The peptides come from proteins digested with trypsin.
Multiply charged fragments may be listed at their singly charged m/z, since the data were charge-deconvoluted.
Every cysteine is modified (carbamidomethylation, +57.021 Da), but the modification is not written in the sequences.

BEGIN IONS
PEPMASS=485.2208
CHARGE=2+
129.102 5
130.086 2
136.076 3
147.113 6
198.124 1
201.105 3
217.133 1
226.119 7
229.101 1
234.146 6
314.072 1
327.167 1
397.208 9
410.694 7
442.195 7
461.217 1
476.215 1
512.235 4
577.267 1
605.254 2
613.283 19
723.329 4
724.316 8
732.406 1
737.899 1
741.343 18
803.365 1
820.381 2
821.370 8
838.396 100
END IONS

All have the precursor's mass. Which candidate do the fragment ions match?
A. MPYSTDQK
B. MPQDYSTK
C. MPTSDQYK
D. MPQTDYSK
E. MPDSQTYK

Choose D, MPQTDYSK. The b and y ions that match come to 4 for A, 5 for B, 4 for C, 8 for D and 4 for E.

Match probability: 0.99
Marked peaks:
ion	m/z
y1	147.113
y2	234.146
y3	397.208
y4	512.235
y5	613.283
y6	741.343
y7	838.396
b2	229.101
y1-18	129.102
y1-17	130.086
y6-18	723.329
y6-17	724.316
y7-18	820.381
y7-17	821.370
y7-18(2+)	410.694
a2	201.105
precursor-18(2+)	476.215
internal PQ-28	198.124
internal PQ	226.119
internal PQT	327.167
internal PQTD	442.195
internal PQTDY	605.254
Imm-Y	136.076